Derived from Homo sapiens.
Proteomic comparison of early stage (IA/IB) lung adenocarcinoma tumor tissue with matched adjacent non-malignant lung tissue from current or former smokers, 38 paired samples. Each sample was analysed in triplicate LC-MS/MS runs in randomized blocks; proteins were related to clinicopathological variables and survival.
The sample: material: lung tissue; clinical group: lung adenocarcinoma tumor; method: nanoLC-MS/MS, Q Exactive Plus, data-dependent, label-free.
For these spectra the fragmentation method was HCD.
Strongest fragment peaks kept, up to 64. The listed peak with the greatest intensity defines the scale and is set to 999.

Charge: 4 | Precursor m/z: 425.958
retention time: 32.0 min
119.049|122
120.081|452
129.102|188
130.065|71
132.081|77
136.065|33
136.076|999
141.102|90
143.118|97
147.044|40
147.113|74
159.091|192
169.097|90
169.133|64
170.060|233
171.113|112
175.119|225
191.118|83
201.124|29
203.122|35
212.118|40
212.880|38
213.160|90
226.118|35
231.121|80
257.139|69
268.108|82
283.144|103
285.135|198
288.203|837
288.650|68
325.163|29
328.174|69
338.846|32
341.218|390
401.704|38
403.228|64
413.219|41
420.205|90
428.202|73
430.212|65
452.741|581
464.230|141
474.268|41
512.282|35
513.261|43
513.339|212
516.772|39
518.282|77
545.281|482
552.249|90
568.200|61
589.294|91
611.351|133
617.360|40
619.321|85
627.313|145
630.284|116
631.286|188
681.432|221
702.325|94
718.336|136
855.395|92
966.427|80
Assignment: YFHGVNKHEDADIR
Estimated confidence: secure
Lower-ranked matches: n/a
Modifications: none | Calculated monoisotopic mass: 1699.8067 Da | Intensity explained: 39% | Backbone bonds with an ion: 10 of 13 | Protein match: Beta-glucuronidase (GUSB, P08236) | Neutral mass: 1699.803 Da | Order not fixed by the main ion series: G4-N6, H8-E9
Annotated peaks: 175.119 y1, 288.203 y2, 403.228 y3, 474.268 y4, 589.294 y5, 855.395 y7, 428.202 y7 2+, 627.313 y11 2+, 464.230 y12 3+, 513.261 y13 3+, 718.336 b6, 283.144 a2, 420.205 a3, 120.081 imm F, 136.076 imm Y